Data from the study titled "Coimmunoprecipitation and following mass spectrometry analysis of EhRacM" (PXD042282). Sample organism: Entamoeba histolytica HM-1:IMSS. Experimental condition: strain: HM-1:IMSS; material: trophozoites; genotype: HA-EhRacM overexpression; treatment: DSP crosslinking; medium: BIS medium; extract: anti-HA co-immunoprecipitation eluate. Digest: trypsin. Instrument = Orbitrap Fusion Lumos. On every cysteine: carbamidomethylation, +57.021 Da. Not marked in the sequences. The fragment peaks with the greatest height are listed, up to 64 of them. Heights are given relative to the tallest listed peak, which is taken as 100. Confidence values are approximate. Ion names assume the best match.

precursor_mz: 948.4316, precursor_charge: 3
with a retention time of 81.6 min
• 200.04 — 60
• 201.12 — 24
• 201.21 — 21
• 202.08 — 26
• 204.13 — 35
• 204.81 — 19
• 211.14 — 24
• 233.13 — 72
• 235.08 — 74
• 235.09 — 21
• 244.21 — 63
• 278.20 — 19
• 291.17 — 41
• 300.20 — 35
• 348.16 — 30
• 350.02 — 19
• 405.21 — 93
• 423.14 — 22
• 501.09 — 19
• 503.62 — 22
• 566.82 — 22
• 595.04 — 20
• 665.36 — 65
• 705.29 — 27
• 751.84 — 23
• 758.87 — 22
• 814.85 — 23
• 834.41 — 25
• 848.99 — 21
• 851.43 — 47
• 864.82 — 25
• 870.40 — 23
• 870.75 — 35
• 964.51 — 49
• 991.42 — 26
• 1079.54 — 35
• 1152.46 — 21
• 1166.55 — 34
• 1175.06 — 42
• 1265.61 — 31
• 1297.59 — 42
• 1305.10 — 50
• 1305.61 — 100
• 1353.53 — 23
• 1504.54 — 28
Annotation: 204.13 is y2 +GK, 291.17 is y3 +S, 405.21 is y4 +N, 665.36 is y6 +FI, 851.43 is y8 +AD, 964.51 is y9 +I, 1079.54 is y10 +D, 1265.61 is y11 +W, 758.87 is y13++ +HN, 1175.06 is y20++, 1305.10 is y22++ +PY, 235.08 is b2 +SM[Oxidation], 834.41 is y8-NH3, 202.08 is internal SN, 348.16 is internal PYS, 705.29 is internal PYSNQD, 1305.61 is y22++ isotope
Candidates:
* SM[Oxidation]PYSNQDLFQHNWDIADFINSGK (90%)
PTMs: oxidation on M2
Elemental formula: C126H179N33O41S
Matched intensity: 50%
Backbone bonds with an ion: 11 of 23
Source protein: Tyrosine kinase, putative (EHI_186990, C4LVR6)
Protein's organism: Entamoeba histolytica
Stretches of unproven order: S1-M2, P3-Y4, S5-Q11, H12-N13, A17-D18, F19-I20, G23-K24